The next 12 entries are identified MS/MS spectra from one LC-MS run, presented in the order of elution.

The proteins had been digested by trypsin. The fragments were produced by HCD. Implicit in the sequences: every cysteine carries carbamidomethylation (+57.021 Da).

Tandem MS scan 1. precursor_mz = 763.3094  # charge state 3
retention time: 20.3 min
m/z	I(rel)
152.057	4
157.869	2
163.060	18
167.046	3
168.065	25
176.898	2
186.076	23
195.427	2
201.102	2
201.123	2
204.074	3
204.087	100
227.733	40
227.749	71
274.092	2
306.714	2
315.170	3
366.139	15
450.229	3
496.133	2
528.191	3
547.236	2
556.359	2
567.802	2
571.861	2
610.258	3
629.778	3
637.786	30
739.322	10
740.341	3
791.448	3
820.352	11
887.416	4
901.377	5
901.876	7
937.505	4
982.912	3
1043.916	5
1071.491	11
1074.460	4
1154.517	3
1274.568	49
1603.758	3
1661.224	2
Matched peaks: 450.23 is y4, 610.26 is y5 +C, 201.12 is b2 +VT, 168.07 is oxonium HexNAc-2H2O, 186.08 is oxonium HexNAc-H2O, 204.09 is oxonium HexNAc, 366.14 is oxonium HexHexNAc, 528.19 is oxonium Hex2HexNAc, 547.24 is Y3+++, 637.79 is Y1++, 739.32 is Y2++, 820.35 is Y3++, 901.38 is Y4++, 1071.49 is Y0, 1274.57 is Y1, 901.88 is Y4++ isotope
Proposed sequence: VTFN(HexNAc2Hex5)CSTSR
Certainty: 0.90
Matched intensity: 60%
Backbone bonds with an ion: 3 of 8

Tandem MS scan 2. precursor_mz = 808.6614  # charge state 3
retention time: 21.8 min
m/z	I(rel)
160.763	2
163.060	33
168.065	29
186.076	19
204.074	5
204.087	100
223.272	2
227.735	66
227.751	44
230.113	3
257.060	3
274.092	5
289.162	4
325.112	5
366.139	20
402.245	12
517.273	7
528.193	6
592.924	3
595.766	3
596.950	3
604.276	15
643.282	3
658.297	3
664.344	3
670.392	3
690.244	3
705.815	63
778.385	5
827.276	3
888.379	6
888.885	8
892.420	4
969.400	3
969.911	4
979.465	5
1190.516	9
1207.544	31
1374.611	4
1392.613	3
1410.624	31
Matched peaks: 289.16 is y2 +NR, 402.25 is y3 +L, 517.27 is y4 +D, 664.34 is y5 +F, 778.39 is y6 +N, 892.42 is y7 +N, 979.47 is y8 +S, 168.07 is oxonium HexNAc-2H2O, 186.08 is oxonium HexNAc-H2O, 204.09 is oxonium HexNAc, 366.14 is oxonium HexHexNAc, 528.19 is oxonium Hex2HexNAc, 604.28 is Y0++, 705.82 is Y1++, 888.38 is Y3++, 969.40 is Y4++, 1207.54 is Y0, 1410.62 is Y1, 888.89 is Y3++ isotope, 969.91 is Y4++ isotope
Proposed sequence: N(HexNAc2Hex5)NSNNFDLNR
Certainty: 0.90
Matched intensity: 64%
Backbone bonds with an ion: 7 of 9

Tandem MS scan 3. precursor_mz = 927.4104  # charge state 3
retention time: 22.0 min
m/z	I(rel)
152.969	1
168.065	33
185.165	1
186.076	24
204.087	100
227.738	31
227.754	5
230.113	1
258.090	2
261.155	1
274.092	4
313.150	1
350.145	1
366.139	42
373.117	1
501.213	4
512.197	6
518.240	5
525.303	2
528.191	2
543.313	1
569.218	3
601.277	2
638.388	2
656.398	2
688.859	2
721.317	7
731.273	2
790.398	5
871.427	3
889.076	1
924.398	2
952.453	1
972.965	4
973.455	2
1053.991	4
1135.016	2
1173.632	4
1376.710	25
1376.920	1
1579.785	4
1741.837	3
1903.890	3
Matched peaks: 261.16 is y2 +NK, 518.24 is y4 +PC, 543.31 is b5, 656.40 is b6 +I, 501.21 is y4-NH3, 525.30 is b5-H2O, 638.39 is b6-H2O, 185.17 is a2, 168.07 is oxonium HexNAc-2H2O, 186.08 is oxonium HexNAc-H2O, 204.09 is oxonium HexNAc, 366.14 is oxonium HexHexNAc, 512.20 is oxonium HexHexNAcFuc, 528.19 is oxonium Hex2HexNAc, 688.86 is Y1++, 790.40 is Y2++, 871.43 is Y3++, 952.45 is Y4++, 1173.63 is Y0, 1376.71 is Y1, 1579.79 is Y2, 1741.84 is Y3, 1903.89 is Y4, 230.11 is int(TQ), 258.09 is int(PC)
Proposed sequence: LVTQTIPCN(HexNAc4Hex4Fuc1)K
Certainty: 0.90
Matched intensity: 79%
Backbone bonds with an ion: 3 of 9

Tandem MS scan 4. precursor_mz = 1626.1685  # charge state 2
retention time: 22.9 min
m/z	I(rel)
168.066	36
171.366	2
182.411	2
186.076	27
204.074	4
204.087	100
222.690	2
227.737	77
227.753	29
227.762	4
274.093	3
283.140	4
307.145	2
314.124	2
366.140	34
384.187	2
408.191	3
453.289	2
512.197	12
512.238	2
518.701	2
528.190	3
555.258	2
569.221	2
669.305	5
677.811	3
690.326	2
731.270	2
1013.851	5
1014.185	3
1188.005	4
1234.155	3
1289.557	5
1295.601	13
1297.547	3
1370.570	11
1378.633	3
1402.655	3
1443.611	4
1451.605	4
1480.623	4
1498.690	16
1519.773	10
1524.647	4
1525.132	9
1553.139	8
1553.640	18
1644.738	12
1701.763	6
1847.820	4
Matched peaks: 307.15 is y2 +CK, 408.19 is y3 +T, 555.26 is y4 +F, 669.31 is y5 +N, 168.07 is oxonium HexNAc-2H2O, 186.08 is oxonium HexNAc-H2O, 204.09 is oxonium HexNAc, 366.14 is oxonium HexHexNAc, 512.20 is oxonium HexHexNAcFuc, 528.19 is oxonium Hex2HexNAc, 1295.60 is Y0, 1498.69 is Y1, 1644.74 is Y1+Fuc, 1701.76 is Y2, 1847.82 is Y2+Fuc, 283.14 is int(PGQ), 384.19 is int(PGQT)
Proposed sequence: GSPGQTVNFTCK with an N-glycan of about 1956 Da, composition not settled
Certainty: 0.90

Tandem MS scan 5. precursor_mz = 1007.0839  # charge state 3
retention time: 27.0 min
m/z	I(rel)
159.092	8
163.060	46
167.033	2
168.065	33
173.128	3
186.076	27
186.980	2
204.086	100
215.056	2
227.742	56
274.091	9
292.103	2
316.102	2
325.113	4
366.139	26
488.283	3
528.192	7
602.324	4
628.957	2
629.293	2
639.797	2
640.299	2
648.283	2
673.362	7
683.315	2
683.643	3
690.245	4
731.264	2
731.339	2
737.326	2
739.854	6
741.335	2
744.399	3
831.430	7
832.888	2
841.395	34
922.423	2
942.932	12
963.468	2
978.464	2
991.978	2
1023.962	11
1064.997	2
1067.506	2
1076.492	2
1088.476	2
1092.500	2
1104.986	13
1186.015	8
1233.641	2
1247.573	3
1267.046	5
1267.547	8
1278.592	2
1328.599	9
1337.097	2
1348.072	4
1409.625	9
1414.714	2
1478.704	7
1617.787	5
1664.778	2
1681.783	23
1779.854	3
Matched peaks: 488.28 is y4, 602.32 is y5 +N, 673.36 is y6 +A, 744.40 is y7 +A, 831.43 is y8 +S, 978.46 is y9 +M(ox), 1092.50 is y10 +N, 1278.59 is y11 +W, 639.80 is y11++, 648.28 is b5, 173.13 is a2, 168.07 is oxonium HexNAc-2H2O, 186.08 is oxonium HexNAc-H2O, 204.09 is oxonium HexNAc, 366.14 is oxonium HexHexNAc, 528.19 is oxonium Hex2HexNAc, 628.96 is Y2+++, 739.85 is Y0++, 841.40 is Y1++, 942.93 is Y2++, 1023.96 is Y3++, 1104.99 is Y4++, 1186.02 is Y5++, 1478.70 is Y0, 1681.78 is Y1, 159.09 is W immonium, 629.29 is Y2+++ isotope, 640.30 is y11++ isotope
Proposed sequence: SLWNM(ox)SAANNNIK, glycosylated (about 1541 Da of glycan, composition uncertain)
Certainty: 0.90

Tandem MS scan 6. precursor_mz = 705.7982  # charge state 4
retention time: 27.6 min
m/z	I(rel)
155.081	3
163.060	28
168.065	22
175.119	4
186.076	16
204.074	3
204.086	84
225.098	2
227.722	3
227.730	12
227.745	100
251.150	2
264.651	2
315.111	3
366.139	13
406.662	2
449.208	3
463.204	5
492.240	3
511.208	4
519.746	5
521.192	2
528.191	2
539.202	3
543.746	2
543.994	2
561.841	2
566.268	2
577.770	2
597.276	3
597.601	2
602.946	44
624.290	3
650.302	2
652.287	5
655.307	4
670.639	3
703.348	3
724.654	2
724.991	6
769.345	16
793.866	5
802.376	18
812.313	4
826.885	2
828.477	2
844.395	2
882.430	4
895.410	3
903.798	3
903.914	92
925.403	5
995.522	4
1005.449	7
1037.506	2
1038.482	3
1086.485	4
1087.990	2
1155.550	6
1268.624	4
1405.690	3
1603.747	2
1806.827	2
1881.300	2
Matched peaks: 175.12 is y1 +R, 566.27 is y4 +NYN, 155.08 is b2 +GP, 315.11 is b3 +C, 539.20 is b5 +SH, 652.29 is b6 +L, 812.31 is b7 +C, 406.66 is b7++, 925.40 is b8 +L, 463.20 is b8++, 1038.48 is b9 +I, 519.75 is b9++, 521.19 is b5-H2O, 511.21 is a5, 624.29 is a6, 168.07 is oxonium HexNAc-2H2O, 186.08 is oxonium HexNAc-H2O, 204.09 is oxonium HexNAc, 366.14 is oxonium HexHexNAc, 528.19 is oxonium Hex2HexNAc, 543.75 is Y3++++, 602.95 is Y1+++, 670.64 is Y2+++, 724.65 is Y3+++, 802.38 is Y0++, 903.91 is Y1++, 1005.45 is Y2++, 1086.49 is Y3++, 1603.75 is Y0, 1806.83 is Y1, 225.10 is int(SH), 251.15 is int(HL), 543.99 is Y3++++ isotope
Proposed sequence: GPCSHLCLINYN(HexNAc2Hex5)R
Certainty: 0.90
Matched intensity: 61%
Backbone bonds with an ion: 8 of 12

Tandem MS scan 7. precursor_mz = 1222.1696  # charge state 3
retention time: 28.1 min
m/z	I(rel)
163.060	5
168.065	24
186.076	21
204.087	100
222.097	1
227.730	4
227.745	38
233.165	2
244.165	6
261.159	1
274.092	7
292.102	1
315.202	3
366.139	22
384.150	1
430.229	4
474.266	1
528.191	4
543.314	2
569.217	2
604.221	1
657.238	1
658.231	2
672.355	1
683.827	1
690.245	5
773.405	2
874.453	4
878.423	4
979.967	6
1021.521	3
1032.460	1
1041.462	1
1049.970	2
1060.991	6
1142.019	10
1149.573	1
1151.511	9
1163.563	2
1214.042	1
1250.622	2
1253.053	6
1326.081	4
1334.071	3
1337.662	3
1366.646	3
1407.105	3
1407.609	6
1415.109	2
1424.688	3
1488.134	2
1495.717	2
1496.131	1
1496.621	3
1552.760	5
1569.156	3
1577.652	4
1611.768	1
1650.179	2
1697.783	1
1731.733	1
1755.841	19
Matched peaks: 244.17 is y2 +PK, 315.20 is y3 +A, 430.23 is y4 +D, 543.31 is y5 +I, 672.36 is y6 +E, 773.41 is y7 +T, 874.45 is y8 +T, 1021.52 is y9 +F, 1149.57 is y10 +Q, 1250.62 is y11 +T, 1337.66 is y12 +S, 1424.69 is y13 +S, 1495.72 is y14 +A, 1697.78 is y16 +SD, 604.22 is b6, 384.15 is b4-H2O, 658.23 is b7-NH3, 168.07 is oxonium HexNAc-2H2O, 186.08 is oxonium HexNAc-H2O, 204.09 is oxonium HexNAc, 366.14 is oxonium HexHexNAc, 528.19 is oxonium Hex2HexNAc, 1049.97 is Y0++, 1151.51 is Y1++, 1253.05 is Y2++, 1326.08 is Y2+Fuc++, 1334.07 is Y3++, 1415.11 is Y4++, 1496.13 is Y5++, 1496.62 is Y5++ isotope
Proposed sequence: GTNESDASSTQFTTEIDAPK with an N-glycan of about 1566 Da, composition not settled
Certainty: 0.90

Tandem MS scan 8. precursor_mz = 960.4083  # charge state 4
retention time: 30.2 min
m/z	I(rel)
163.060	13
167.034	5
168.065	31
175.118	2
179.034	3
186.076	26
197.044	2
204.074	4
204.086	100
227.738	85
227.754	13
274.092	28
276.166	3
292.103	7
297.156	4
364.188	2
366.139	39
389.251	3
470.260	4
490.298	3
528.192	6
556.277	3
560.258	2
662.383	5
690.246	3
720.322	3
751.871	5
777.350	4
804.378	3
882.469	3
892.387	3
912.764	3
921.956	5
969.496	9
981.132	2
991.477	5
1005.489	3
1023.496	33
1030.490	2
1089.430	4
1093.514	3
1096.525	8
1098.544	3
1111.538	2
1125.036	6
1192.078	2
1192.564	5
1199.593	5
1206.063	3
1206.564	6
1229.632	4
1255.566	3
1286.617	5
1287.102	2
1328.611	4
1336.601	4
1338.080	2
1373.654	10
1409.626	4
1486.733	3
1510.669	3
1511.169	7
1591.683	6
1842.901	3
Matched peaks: 175.12 is y1 +R, 276.17 is y2 +T, 389.25 is y3 +L, 490.30 is y4 +T, 662.38 is y6 +TA, 882.47 is y8 +GY, 969.50 is y9 +S, 1098.54 is y10 +E, 1199.59 is y11 +T, 1286.62 is y12 +S, 1373.65 is y13 +S, 1486.73 is y14 +L, 470.26 is b4, 1336.60 is b13-NH3, 168.07 is oxonium HexNAc-2H2O, 186.08 is oxonium HexNAc-H2O, 204.09 is oxonium HexNAc, 274.09 is oxonium NeuAc-H2O, 292.10 is oxonium NeuAc, 366.14 is oxonium HexHexNAc, 528.19 is oxonium Hex2HexNAc, 804.38 is Y3+++, 921.96 is Y0++, 1023.50 is Y1++, 1125.04 is Y2++, 1206.06 is Y3++, 1287.10 is Y4++, 1842.90 is Y0, 1206.56 is Y3++ isotope
Proposed sequence: LENLSSTESGYTATLTR plus an N-glycan near 1996 Da; its composition is open
Certainty: 0.90

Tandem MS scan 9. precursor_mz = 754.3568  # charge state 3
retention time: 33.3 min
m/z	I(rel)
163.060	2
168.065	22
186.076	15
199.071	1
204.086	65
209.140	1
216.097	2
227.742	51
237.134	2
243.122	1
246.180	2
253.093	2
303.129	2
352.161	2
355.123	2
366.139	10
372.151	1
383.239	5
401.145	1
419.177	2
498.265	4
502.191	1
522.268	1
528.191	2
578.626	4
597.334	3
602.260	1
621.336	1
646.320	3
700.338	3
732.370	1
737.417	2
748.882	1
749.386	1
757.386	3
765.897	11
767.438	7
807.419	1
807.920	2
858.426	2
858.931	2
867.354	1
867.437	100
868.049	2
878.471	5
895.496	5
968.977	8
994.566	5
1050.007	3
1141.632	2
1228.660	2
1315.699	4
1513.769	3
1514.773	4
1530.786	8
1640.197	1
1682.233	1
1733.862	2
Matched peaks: 246.18 is y2 +VK, 383.24 is y3 +H, 498.27 is y4 +D, 597.33 is y5 +V, 767.44 is y7 +GL, 895.50 is y8 +Q, 994.57 is y9 +V, 1141.63 is y10 +F, 1228.66 is y11 +S, 1315.70 is y12 +S, 216.10 is b2 +TN, 303.13 is b3 +S, 878.47 is y8-NH3, 199.07 is b2-NH3, 372.15 is b4-H2O, 168.07 is oxonium HexNAc-2H2O, 186.08 is oxonium HexNAc-H2O, 204.09 is oxonium HexNAc, 366.14 is oxonium HexHexNAc, 528.19 is oxonium Hex2HexNAc, 578.63 is Y1+++, 646.32 is Y2+++, 700.34 is Y3+++, 765.90 is Y0++, 867.44 is Y1++, 968.98 is Y2++, 1050.01 is Y3++, 1530.79 is Y0, 1733.86 is Y1, 209.14 is int(HV-CO), 237.13 is int(HV), 253.09 is int(DH), 352.16 is int(VDH)
Proposed sequence: TN(HexNAc2Hex2)SSFVQGLVDHVK
Certainty: 0.90
Matched intensity: 77%
Backbone bonds with an ion: 10 of 13

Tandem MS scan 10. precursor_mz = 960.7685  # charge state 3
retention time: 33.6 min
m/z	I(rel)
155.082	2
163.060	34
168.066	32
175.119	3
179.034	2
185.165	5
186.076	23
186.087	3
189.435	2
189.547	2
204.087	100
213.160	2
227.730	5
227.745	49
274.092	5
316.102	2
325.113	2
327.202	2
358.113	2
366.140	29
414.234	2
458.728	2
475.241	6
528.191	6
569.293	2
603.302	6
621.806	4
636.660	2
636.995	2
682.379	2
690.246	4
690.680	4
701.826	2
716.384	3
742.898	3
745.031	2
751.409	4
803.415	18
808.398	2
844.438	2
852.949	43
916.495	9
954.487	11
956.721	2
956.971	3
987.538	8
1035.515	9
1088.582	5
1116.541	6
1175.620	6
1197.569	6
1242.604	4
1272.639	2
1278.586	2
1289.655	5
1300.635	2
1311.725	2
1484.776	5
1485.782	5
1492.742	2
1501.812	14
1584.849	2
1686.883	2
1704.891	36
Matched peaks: 175.12 is y1 +R, 475.24 is y3 +WN, 603.30 is y4 +Q, 716.38 is y5 +L, 803.42 is y6 +S, 916.50 is y7 +I, 987.54 is y8 +A, 1088.58 is y9 +T, 1175.62 is y10 +S, 1289.66 is y11 +N, 213.16 is b2 +VL, 327.20 is b3 +N, 414.23 is b4 +S, 1272.64 is y11-NH3, 569.29 is b6-NH3, 682.38 is b7-NH3, 185.17 is a2, 168.07 is oxonium HexNAc-2H2O, 186.08 is oxonium HexNAc-H2O, 204.09 is oxonium HexNAc, 366.14 is oxonium HexHexNAc, 528.19 is oxonium Hex2HexNAc, 636.66 is Y2+++, 690.68 is Y3+++, 751.41 is Y0++, 852.95 is Y1++, 954.49 is Y2++, 1035.52 is Y3++, 1116.54 is Y4++, 1197.57 is Y5++, 1501.81 is Y0, 1704.89 is Y1, 637.00 is Y2+++ isotope
Proposed sequence: VLNSTAISLQWNR plus an N-glycan near 1378 Da; its composition is open
Certainty: 0.90

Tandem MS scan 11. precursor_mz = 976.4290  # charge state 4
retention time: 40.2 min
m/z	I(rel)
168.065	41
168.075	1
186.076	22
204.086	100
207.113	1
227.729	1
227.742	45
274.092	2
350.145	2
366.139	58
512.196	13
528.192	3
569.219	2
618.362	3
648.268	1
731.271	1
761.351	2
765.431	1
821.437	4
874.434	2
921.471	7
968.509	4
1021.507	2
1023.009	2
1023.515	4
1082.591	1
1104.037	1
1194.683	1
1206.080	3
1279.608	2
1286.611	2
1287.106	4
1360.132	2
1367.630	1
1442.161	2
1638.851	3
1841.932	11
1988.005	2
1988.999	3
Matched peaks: 618.36 is y5, 765.43 is y6 +F, 648.27 is b6, 761.35 is b7 +L, 874.43 is b8 +I, 1021.51 is b9 +F, 168.07 is oxonium HexNAc-2H2O, 186.08 is oxonium HexNAc-H2O, 204.09 is oxonium HexNAc, 366.14 is oxonium HexHexNAc, 512.20 is oxonium HexHexNAcFuc, 528.19 is oxonium Hex2HexNAc, 921.47 is Y1++, 1023.01 is Y2++, 1104.04 is Y3++, 1638.85 is Y0, 1841.93 is Y1, 1988.01 is Y1+Fuc, 1023.52 is Y2++ isotope, 1989.00 is Y1+Fuc isotope
Proposed sequence: MTQESALIFPFLNK plus an N-glycan near 2264 Da; its composition is open
Certainty: 0.90

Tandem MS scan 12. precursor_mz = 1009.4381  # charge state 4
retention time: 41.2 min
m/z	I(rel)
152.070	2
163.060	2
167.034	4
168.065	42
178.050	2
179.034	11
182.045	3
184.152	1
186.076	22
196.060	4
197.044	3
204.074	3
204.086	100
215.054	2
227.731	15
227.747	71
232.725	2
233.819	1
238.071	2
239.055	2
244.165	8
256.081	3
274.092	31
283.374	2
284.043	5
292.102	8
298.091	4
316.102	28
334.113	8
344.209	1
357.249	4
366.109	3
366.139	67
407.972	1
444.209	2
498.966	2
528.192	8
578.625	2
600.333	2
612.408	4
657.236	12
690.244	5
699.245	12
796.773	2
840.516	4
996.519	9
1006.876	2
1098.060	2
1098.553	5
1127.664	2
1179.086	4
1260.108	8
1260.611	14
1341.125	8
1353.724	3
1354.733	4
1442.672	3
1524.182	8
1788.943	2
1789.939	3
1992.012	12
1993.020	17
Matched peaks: 244.17 is y2 +PK, 357.25 is y3 +L, 612.41 is y6 +GVV, 840.52 is y8 +ID, 1127.66 is y11 +STV, 444.21 is b4, 168.07 is oxonium HexNAc-2H2O, 186.08 is oxonium HexNAc-H2O, 204.09 is oxonium HexNAc, 274.09 is oxonium NeuAc-H2O, 292.10 is oxonium NeuAc, 366.14 is oxonium HexHexNAc, 528.19 is oxonium Hex2HexNAc, 657.24 is oxonium HexHexNAcNeuAc, 996.52 is Y1++, 1098.06 is Y2++, 1179.09 is Y3++, 1260.11 is Y4++, 1341.13 is Y5++, 1788.94 is Y0, 1992.01 is Y1, 1098.55 is Y2++ isotope, 1260.61 is Y4++ isotope, 1789.94 is Y0 isotope, 1993.02 is Y1 isotope
Proposed sequence: LDN(HexNAc5Hex4NeuAc2)TSMSTVIDGVVLPK
Certainty: 0.90
Matched intensity: 64%
Backbone bonds with an ion: 6 of 16